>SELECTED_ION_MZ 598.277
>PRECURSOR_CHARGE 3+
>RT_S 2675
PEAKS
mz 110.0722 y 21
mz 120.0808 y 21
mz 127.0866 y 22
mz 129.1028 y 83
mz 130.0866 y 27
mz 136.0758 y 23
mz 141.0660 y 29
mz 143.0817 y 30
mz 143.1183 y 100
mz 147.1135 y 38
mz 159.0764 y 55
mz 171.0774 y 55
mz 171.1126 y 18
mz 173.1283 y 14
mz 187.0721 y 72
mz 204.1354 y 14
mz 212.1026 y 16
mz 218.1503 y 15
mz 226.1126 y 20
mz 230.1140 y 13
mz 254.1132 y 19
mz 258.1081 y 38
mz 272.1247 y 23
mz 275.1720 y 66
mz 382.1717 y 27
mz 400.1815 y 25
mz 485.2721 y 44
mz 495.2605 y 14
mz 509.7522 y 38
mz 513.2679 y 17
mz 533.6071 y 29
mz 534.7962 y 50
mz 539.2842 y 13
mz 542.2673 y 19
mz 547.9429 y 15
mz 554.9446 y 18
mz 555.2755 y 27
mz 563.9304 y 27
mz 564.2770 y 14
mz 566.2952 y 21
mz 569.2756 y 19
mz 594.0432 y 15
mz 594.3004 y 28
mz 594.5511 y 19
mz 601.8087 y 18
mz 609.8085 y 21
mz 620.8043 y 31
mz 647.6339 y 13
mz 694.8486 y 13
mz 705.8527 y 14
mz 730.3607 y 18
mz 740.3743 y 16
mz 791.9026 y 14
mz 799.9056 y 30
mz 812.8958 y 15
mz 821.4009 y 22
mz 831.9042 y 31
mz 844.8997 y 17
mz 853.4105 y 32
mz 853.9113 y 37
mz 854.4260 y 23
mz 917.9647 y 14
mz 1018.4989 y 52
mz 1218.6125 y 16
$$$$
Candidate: GEADAMSLDGGHIYTAGK, probability 0.99
Elemental formula: C75H117N21O28S; Theoretical neutral mass: 1791.8098 Da; Matched intensity: 35%; Backbone bonds with an ion: 9 of 17; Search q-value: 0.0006; Precursor neutral mass: 1791.809 Da
Assignments: immonium H 110.07 | y_1-H2O 129.10 | y_1-NH3 130.09 | immonium Y 136.08 | y_1 147.11 | a_2 159.08 | b_2 187.07 | y_2 204.14 | a_3 230.11 | b_3 258.11 | y_3 275.17 | y_10^2 509.75 | y_5 539.28 | y_11^2 566.30 | y_12^2 609.81 | y_10 1018.50 | y_12 1218.61

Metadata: Species listed for the study: Anolis carolinensis and Pogona vitticeps. Tissue lysed in urea/thiourea/CHAPSO/DTT at 70 °C, homogenized, reduced, alkylated, SP3 bead cleanup, trypsin/LysC digestion, SPE; nano-LC Ultimate 3000 with Orbitrap Exploris 480 and FAIMS. The protease here was trypsin. Spectra were recorded on Orbitrap Exploris 480 using HCD fragmentation.